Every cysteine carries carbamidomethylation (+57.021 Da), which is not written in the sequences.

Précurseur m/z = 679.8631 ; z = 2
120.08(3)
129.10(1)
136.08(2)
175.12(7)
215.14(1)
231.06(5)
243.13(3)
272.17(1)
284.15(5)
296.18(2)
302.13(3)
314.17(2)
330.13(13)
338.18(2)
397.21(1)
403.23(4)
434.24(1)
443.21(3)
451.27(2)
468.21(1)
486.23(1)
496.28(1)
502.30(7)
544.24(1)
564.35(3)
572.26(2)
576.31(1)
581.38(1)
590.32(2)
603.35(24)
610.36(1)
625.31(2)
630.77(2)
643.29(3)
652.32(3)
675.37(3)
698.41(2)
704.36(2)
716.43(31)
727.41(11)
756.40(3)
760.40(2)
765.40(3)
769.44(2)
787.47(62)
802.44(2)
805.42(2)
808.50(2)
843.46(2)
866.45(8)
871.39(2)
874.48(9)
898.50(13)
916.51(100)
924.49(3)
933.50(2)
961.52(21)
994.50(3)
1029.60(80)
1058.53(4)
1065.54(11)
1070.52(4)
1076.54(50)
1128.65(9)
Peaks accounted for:
175.12,y1
215.14,internal LT
231.06,b2
243.13,internal LE
302.13,a3
314.17,internal LEA
330.13,b3
403.23,y3
443.21,b4
502.30,y4
572.26,b5
603.35,y5
643.29,b6
716.43,y6
787.47,y7
898.50,y8-H2O
916.51,y8
1029.60,y9
Leading candidate: DDVLEALTVLDR
Posterior probability: 99%
Also possible: none
Mods: none
Elemental formula: C58H99N15O22
Theoretical neutral mass: 1357.7089 Da
Error: +2.0 ppm
Explained intensity: 64%
Organism: Toxoplasma gondii
Observed mass: 1357.712 Da

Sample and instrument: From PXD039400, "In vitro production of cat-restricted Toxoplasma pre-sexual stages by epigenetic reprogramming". Organisms in this study: Homo sapiens and Toxoplasma gondii RH. Conditions of this sample: strain: RH AP2XII-1 mAID / AP2XI-2 mAID; material: infected human foreskin fibroblast cells; genotype: AP2XII-1 and AP2XI-2 conditional double knockdown (auxin-inducible degron); treatment: indole-3-acetic acid (AP2 depletion); time: 48 h; medium: DMEM with 10% fetal bovine serum. Enzyme used for proteolysis: trypsin. Acquired on Q Exactive HF.